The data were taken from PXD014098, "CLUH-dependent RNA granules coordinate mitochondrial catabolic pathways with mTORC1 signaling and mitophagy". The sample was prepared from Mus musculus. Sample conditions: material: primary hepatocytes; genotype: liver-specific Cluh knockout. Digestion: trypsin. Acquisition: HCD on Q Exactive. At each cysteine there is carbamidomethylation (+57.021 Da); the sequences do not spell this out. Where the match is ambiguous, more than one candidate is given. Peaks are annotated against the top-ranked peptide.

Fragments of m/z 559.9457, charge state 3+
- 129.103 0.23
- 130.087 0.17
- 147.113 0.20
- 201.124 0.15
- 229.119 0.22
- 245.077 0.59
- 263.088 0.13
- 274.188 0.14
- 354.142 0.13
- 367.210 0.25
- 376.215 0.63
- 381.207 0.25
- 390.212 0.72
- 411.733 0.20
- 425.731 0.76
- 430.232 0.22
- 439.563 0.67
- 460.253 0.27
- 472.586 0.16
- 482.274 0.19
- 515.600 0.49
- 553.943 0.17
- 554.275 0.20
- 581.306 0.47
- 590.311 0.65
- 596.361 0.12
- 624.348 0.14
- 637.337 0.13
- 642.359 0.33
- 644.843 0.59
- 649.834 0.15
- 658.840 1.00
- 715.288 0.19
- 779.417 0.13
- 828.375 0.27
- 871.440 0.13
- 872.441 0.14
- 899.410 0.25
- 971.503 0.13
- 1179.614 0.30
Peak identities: 263.09 -> y2, 715.29 -> y6, 828.38 -> y7, 899.41 -> y8, 642.36 -> b6, 779.42 -> b7, 390.21 -> b7 2+, 425.73 -> b8 2+, 482.27 -> b9 2+, 1179.61 -> b11, 590.31 -> b11 2+, 658.84 -> b12 2+, 245.08 -> y2-H2O, 624.35 -> b6-H2O, 381.21 -> b7-H2O 2+, 581.31 -> b11-H2O 2+, 649.83 -> b12-H2O 2+, 553.94 -> precursor-H2O 3+, 554.28 -> precursor-NH3 3+, 201.12 -> int. IS, 229.12 -> int. VE, 354.14 -> int. SEH
Hits:
  EGRVISHAISEHVED | 0.99
Modified residues: none; Chemical formula: C70H112N22O26; Theoretical neutral mass: 1676.8118 Da; Precursor error: +2.1 ppm; Matched intensity: 60%; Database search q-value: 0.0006; From protein: Carbamoyl-phosphate synthase [ammonia], mitochondrial (Cps1, Q8C196); Precursor neutral mass: 1676.815 Da; Order taken from the database: E1-S6, S10-E11, E14-D15